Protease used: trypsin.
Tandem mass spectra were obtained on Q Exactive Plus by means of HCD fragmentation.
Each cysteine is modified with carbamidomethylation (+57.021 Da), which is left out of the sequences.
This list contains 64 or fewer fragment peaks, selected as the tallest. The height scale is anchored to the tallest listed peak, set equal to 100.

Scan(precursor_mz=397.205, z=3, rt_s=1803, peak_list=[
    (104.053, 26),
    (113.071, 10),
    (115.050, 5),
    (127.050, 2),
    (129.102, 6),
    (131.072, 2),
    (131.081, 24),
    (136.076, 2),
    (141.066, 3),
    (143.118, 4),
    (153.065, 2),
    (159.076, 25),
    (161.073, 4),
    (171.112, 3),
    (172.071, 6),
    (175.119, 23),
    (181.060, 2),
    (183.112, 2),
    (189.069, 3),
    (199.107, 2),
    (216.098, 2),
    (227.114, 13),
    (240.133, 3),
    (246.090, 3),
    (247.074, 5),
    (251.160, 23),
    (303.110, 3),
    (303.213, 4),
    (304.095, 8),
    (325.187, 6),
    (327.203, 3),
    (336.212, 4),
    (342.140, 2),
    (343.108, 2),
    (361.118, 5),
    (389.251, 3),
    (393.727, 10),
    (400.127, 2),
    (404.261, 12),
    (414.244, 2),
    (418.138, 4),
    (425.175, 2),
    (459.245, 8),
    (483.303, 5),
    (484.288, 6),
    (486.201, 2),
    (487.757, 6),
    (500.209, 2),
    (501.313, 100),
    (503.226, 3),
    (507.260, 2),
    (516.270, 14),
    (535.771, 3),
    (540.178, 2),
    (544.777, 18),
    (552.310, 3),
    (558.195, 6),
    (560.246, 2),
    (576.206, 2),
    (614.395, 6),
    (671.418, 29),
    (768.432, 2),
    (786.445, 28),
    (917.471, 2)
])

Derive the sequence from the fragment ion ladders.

The 3+ precursor at m/z 397.205 corresponds to a neutral mass of 1188.593 Da.

y ions in order from the C-terminus, measured from water plus a proton (19.018):
y1 175.119: +156.101 = R
y2 303.213: +128.094 = K
y3 404.261: +101.048 = T
y4 501.313: +97.052 = P
y5 614.395: +113.082 = L/I
y6 671.418: +57.023 = G
y7 786.445: +115.027 = D
Between the last y ion and the whole peptide (MH+): 403.16 = a stretch of undetermined residues

Reading from the N-terminal end, the b series starts at a proton (1.007):
b2 159.076: +158.069 = a gap, perhaps A + S, or G + T
b3 216.098: +57.022 = G
b ion 576.206: +360.108 = a stretch of undetermined residues

From b 216.098, y 786.445 and the neutral mass: 188.06 = a gap, perhaps G + M, or S + T

The steps fix <gap 158.069>G<gap 188.06>DGLPTKR, where a mass stands for residues that they leave open. Mass does not tell L from I, so L stands for either.

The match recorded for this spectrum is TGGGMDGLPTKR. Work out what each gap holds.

158.069 Da is TG, whose residues add up to 158.069.
188.06 Da is GM, whose residues add up to 188.062.
Whole peptide: calculated 1188.592 Da, measured 1188.593.

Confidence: very high, 99%
Explained peaks:
- M immonium, 104.053
- internal GG, 115.050
- a2, 131.081
- b2-H2O, 141.066
- internal GL-CO, 143.118
- b2, 159.076
- internal GM-CO, 161.073
- internal GL, 171.112
- internal GGG, 172.071
- y1, 175.119
- internal GM, 189.069
- internal PT, 199.107
- b3, 216.098
- internal GGM, 246.090
- internal MD, 247.074
- y4(2+), 251.160
- internal GGGM, 303.110
- y2, 303.213
- internal GMD, 304.095
- y6-H2O(2+), 327.203
- y6(2+), 336.212
- internal GGMD, 361.118
- y7(2+), 393.727
- y3, 404.261
- y8(2+), 459.245
- y4-H2O, 483.303
- y4-NH3, 484.288
- y9(2+), 487.757
- y4, 501.313
- y10-H2O(2+), 507.260
- y10(2+), 516.270
- y11-H2O(2+), 535.771
- y11(2+), 544.777
- b7-H2O, 558.195
- b7, 576.206
- y5, 614.395
- y6, 671.418
- y7-H2O, 768.432
- y7, 786.445